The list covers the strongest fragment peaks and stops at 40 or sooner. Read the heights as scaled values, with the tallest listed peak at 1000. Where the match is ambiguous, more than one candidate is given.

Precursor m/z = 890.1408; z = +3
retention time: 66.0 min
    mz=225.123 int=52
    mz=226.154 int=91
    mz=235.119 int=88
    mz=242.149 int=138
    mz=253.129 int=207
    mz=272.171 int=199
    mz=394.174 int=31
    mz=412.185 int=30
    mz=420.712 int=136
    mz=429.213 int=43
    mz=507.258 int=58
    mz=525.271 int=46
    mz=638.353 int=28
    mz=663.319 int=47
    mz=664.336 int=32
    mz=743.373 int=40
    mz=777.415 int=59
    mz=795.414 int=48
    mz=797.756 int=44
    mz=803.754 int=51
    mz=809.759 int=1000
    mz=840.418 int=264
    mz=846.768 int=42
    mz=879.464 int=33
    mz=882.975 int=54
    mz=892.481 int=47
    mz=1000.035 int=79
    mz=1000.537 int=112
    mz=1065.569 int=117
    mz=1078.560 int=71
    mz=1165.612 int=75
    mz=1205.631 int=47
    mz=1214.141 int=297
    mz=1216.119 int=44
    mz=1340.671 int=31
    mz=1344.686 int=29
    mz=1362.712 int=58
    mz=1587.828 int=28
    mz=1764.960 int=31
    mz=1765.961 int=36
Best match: LQPPFSPHPTLLSSTPKPPGTSEPR
Certainty: probable
Formula: C121H190N32O36
Theoretical neutral mass: 2667.4021 Da
Backbone bonds with an ion: 9 of 24
Protein's organism: Homo sapiens
Measured neutral mass: 2667.401 Da
Fragment annotation: 809.759 (y23^3), 1214.141 (y23^2), 840.418 (y8), 272.171 (y2), 242.149 (b2), 420.712 (y8^2), 1065.569 (y10), 1000.537 (y19^2 M+1), 1000.035 (y19^2), 1165.612 (y22^2), 777.415 (y22^3), 882.975 (y17^2), 225.123 (b2-17), 1205.631 (y23-17^2), 429.213 (int PPFS), 743.373 (y7), 1765.961 (y17 M+1), 1340.671 (y13), 1764.960 (y17)

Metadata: The sample was sourced from Homo sapiens. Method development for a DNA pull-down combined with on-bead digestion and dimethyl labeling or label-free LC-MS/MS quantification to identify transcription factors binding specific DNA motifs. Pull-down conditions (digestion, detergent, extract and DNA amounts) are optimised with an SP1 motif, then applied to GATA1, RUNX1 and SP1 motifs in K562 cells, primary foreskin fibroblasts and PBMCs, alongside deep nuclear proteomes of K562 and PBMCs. Sample details: method: label-free. Digestion of the proteins employed trypsin. Fragmentation used: HCD.